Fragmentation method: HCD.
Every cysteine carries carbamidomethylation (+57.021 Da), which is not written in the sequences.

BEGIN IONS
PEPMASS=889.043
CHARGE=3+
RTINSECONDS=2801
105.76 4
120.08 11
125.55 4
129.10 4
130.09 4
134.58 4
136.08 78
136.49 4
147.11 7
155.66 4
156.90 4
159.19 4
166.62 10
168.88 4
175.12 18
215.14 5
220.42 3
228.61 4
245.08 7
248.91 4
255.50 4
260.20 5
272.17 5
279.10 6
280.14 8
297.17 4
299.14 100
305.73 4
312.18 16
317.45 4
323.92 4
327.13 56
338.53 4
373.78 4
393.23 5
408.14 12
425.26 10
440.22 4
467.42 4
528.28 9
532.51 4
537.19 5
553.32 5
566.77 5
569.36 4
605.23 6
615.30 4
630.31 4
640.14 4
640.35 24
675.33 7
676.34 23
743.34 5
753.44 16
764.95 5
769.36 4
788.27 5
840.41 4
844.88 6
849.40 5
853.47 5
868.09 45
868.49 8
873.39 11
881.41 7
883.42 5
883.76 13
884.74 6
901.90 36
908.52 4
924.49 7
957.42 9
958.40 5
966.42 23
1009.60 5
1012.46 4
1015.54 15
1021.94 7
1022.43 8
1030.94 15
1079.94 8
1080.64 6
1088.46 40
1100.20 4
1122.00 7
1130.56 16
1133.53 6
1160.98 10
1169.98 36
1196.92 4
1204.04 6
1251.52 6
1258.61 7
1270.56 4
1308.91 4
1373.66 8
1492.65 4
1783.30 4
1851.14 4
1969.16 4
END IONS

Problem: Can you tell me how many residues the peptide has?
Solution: Length: 22 residues.

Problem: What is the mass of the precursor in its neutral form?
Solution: 2664.107 Da, where the mass equals 3 times (m/z − 1.00728).

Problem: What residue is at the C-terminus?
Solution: Arginine, written R.

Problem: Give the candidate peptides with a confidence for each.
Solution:
* YYYDEEGGGEEDQDFDLSQLHR: 99%

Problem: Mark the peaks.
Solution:
mz,ion
120.08,F immonium
136.08,Y immonium
175.12,y1
245.08,internal DE
279.10,internal YD
299.14,a2
312.18,y2
327.13,b2
408.14,internal YDE
425.26,y3
553.32,y4
605.23,b4
640.35,y5
743.34,y12-NH3++
753.44,y6
844.88,y14++
873.39,y15++
901.90,y16++
957.42,y17-H2O++
966.42,y17++
1015.54,y8
1021.94,y18-H2O++
1022.43,y18-NH3++
1030.94,y18++
1079.94,y19-NH3++
1088.46,y19++
1130.56,y9
1160.98,y20-H2O++
1169.98,y20++
1251.52,y21++
1258.61,y10
1373.66,y11